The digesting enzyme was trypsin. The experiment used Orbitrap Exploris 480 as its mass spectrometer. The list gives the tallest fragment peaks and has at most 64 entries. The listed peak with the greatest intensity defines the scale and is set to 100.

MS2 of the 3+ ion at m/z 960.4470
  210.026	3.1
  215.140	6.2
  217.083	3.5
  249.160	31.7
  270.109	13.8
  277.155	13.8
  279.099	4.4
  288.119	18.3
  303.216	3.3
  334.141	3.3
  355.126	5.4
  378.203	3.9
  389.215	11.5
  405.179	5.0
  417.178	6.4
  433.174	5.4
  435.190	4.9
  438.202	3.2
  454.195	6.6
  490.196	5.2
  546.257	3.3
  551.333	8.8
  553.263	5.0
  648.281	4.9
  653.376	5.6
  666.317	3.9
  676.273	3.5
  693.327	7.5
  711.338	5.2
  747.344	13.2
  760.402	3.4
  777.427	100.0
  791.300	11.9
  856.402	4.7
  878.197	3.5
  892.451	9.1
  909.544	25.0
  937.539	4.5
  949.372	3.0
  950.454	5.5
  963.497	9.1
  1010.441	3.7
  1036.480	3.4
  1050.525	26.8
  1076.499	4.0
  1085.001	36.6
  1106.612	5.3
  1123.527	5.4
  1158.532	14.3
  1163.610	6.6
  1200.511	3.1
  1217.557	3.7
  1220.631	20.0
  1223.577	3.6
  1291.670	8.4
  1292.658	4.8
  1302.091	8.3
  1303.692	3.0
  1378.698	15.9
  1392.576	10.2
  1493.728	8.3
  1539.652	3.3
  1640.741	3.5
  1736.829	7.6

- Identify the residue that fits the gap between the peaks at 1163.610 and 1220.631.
  The match is glycine (G): gap 57.021, residue mass 57.021.

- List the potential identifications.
  YLTGEFPGDYGWDSAGLSADPETFKR
Certainty: very high
Could also be: none found

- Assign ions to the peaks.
  215.140 -> int LT; 249.160 -> a2+; 270.109 -> int PGD; 277.155 -> b2+; 279.099 -> int DY; 288.119 -> int TGE; 303.216 -> y2+; 334.141 -> int GEF; 378.203 -> b3+; 389.215 -> y6++; 417.178 -> int FPGD; 433.174 -> int PGDY; 435.190 -> int TGEF; 490.196 -> int PGDYG; 546.257 -> b5-H2O+; 551.333 -> y4+; 676.273 -> int PGDYGW; 693.327 -> b6-H2O+; 711.338 -> b6+; 760.402 -> y6-NH3+; 777.427 -> y6+; 892.451 -> y7+; 950.454 -> y17++; 963.497 -> y8+; 1036.480 -> y19++; 1050.525 -> y9+; 1085.001 -> y20++; 1158.532 -> y21++; 1163.610 -> y10+; 1220.631 -> y11+; 1291.670 -> y12+; 1302.091 -> y24++; 1378.698 -> y13+; 1493.728 -> y14+; 1736.829 -> y16+

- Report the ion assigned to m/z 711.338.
  The peak at m/z 711.338 is b6+: the first 6 residues (YLTGEF), charge 1+.

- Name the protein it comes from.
  Chlorophyll a-b binding protein, chloroplastic (Lhcb3, Q9ZSJ4), residues 71 to 96.